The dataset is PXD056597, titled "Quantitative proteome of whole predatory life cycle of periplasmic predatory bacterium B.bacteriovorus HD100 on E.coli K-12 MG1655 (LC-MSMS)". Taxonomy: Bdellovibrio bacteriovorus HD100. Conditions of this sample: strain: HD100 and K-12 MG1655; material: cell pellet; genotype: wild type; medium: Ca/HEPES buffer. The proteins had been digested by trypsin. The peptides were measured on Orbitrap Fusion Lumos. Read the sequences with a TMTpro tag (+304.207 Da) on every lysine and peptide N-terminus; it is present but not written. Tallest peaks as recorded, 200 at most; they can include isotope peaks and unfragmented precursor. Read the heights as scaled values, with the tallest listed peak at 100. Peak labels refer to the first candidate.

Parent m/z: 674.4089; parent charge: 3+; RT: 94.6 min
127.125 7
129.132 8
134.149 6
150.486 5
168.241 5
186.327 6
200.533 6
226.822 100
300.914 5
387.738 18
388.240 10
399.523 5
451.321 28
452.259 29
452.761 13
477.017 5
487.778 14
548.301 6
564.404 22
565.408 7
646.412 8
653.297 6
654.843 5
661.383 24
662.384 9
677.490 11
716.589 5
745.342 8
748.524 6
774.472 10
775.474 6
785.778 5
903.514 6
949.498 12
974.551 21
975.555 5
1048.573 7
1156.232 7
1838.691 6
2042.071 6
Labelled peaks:
y1 +K	451.32
y2 +L	564.40
y3 +I	677.49
y4 +A	748.52
b2 +NE	548.30
b3 +L	661.38
b4 +I	774.47
b5 +E	903.51
b6 +A	974.55
tag reporter	127.13
tag reporter	129.13
tag reporter	134.15
y2 M+1	565.41
b3 M+1	662.38
b4 M+1	775.47
b6 M+1	975.56
Suggested sequence: NELIEALGEAILK (prob. 99%)
Modifications: only the fixed ones; Elemental formula: C79[13C]14H159N17[15N]4O27; Intensity explained: 38%; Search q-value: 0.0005; From protein: Redox-sensitive transcriptional activator (oxyR, Q6MK93); Taxon: Bdellovibrio bacteriovorus; Order taken from the database: N1-E2, L7-E9